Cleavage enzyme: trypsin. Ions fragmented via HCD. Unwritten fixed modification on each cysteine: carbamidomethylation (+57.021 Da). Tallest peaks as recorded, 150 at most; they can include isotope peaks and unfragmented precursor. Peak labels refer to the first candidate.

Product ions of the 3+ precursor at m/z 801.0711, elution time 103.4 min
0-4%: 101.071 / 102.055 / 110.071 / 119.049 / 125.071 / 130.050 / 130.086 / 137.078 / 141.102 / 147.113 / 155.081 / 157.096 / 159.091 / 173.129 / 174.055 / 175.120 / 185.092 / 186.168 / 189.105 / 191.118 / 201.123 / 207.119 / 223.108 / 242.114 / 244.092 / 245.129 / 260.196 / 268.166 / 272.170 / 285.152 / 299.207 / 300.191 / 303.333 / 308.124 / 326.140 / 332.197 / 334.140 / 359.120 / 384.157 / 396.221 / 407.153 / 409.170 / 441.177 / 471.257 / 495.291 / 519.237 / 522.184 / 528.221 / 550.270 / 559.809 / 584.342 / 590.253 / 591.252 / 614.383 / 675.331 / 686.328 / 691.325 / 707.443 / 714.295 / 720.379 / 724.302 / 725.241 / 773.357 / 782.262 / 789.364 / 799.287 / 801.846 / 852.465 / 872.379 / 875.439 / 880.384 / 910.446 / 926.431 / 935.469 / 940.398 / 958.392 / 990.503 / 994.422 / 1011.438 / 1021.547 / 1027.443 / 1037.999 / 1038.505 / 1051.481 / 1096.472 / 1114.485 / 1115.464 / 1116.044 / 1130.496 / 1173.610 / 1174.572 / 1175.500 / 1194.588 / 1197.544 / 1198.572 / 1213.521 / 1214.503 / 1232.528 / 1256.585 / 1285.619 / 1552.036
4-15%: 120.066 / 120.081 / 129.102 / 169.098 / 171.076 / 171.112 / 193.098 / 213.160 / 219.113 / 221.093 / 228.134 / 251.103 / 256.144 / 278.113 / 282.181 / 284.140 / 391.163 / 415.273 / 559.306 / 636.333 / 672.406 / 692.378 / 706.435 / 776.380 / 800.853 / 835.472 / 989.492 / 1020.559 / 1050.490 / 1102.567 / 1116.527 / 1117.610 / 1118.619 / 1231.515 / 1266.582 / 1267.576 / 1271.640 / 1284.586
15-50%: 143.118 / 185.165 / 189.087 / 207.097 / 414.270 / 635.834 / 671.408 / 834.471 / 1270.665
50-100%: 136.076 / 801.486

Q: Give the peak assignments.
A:
- 136.076: immonium Y
- 414.270: y4
- 834.471: y8
- 143.118: a2
- 671.408: y7
- 1117.610: y10
- 559.306: y10^2
- 171.112: b2
- 228.134: b3
- 120.081: immonium F
- 129.102: y1-H2O
- 1020.559: y9
- 835.472: y8 M+1
- 1118.619: y10 M+1
- 1284.586: b13
- 415.273: y4 M+1
- 391.163: internal QDF
- 1266.582: b13-H2O
- 1050.490: b11
- 1267.576: b13-H2O M+1
- 692.378: a8
- 672.406: y7 M+1
- 299.207: y3-H2O
- 614.383: y6
- 559.809: y10^2 M+1
- 147.113: y1
- 137.078: immonium Y M+1
- 159.091: immonium W
- 1197.544: b12
- 1116.044: y21^2
- 110.071: immonium H
- 308.124: internal YGS
- 720.379: b8
- 300.191: y3-NH3
- 130.086: y1-NH3
- 268.166: internal IPG
- 1037.999: y19^2
- 260.196: y2
- 1038.505: y19^2 M+1
- 101.071: immonium Q
- 935.469: b10
- 591.252: internal PWYGS
- 691.325: b14^2

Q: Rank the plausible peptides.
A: AVGVGAQHSQDFSPWYGSIPGLK
Reliability: almost certain, 99%

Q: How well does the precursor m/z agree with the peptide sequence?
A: Using the theoretical m/z of 801.0694, one obtains an error of +2.2 ppm.

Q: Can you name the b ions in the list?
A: b2, b3, b8, b10, b11, b12, b13 and b14.

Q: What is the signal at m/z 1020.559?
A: m/z 1020.559 is labelled y9, which refers to the last 9 residues (WYGSIPGLK), charge 1+.